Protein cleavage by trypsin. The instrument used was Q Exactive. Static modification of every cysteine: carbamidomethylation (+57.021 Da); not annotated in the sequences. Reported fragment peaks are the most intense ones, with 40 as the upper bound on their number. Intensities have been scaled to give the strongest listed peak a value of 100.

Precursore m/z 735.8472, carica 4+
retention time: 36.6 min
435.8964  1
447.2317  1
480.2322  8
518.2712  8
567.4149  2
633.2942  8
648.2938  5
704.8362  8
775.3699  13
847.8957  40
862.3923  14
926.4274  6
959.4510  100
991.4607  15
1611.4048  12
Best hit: TAQGNKPSCHDVITGQWTPSAADASANR (prob. 0.90)
Chemical formula: C121H190N40O44S
Calculated mass: 2939.3580 Da
Share of listed intensity explained: 94%
Neutral mass: 2939.360 Da
Specificity: one end was not made by the enzyme
Interpreted peaks:
447.2317	y4
480.2322	y10++
518.2712	y5
633.2942	y6
648.2938	b12++
704.8362	b13++
775.3699	y8
847.8957	b16++
862.3923	y9
926.4274	b9-H2O
959.4510	y10
991.4607	b18++